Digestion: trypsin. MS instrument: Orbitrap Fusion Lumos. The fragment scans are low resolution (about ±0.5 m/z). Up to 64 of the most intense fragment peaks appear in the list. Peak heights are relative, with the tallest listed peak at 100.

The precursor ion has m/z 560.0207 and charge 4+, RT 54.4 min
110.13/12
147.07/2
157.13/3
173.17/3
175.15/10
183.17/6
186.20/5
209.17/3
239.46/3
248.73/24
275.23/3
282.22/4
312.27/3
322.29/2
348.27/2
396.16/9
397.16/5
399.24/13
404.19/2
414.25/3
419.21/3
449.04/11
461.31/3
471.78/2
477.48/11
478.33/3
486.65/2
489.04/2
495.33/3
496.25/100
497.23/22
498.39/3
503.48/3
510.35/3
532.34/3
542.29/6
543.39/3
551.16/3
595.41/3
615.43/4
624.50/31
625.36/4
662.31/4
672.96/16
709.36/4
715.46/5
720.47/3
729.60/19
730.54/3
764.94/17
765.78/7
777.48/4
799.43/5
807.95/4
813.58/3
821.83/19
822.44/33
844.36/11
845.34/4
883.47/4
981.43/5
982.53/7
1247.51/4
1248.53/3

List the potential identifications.
FRDYFDHHEPIANVPSHR
Match probability: 99%

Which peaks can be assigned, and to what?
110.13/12 [immonium H]
147.07/2 [unassigned]
157.13/3 [unassigned]
173.17/3 [unassigned]
175.15/10 [y1]
183.17/6 [unassigned]
186.20/5 [unassigned]
209.17/3 [unassigned]
239.46/3 [unassigned]
248.73/24 [y4^2]
275.23/3 [unassigned]
282.22/4 [unassigned]
312.27/3 [y2]
322.29/2 [unassigned]
348.27/2 [unassigned]
396.16/9 [unassigned]
397.16/5 [unassigned]
399.24/13 [y3]
404.19/2 [unassigned]
414.25/3 [unassigned]
419.21/3 [b3]
449.04/11 [b10^3]
461.31/3 [unassigned]
471.78/2 [unassigned]
477.48/11 [unassigned]
478.33/3 [unassigned]
486.65/2 [unassigned]
489.04/2 [unassigned]
495.33/3 [unassigned]
496.25/100 [y4]
497.23/22 [y4+i]
498.39/3 [unassigned]
503.48/3 [unassigned]
510.35/3 [unassigned]
532.34/3 [unassigned]
542.29/6 [unassigned]
543.39/3 [unassigned]
551.16/3 [unassigned]
595.41/3 [y5]
615.43/4 [unassigned]
624.50/31 [b9^2]
625.36/4 [unassigned]
662.31/4 [unassigned]
672.96/16 [b10^2]
709.36/4 [y6]
715.46/5 [unassigned]
720.47/3 [unassigned]
729.60/19 [b11^2]
730.54/3 [unassigned]
764.94/17 [b12^2]
765.78/7 [unassigned]
777.48/4 [unassigned]
799.43/5 [unassigned]
807.95/4 [unassigned]
813.58/3 [unassigned]
821.83/19 [b13^2]
822.44/33 [unassigned]
844.36/11 [b6]
845.34/4 [b6+i]
883.47/4 [unassigned]
981.43/5 [b7]
982.53/7 [unassigned]
1247.51/4 [b9]
1248.53/3 [b9+i]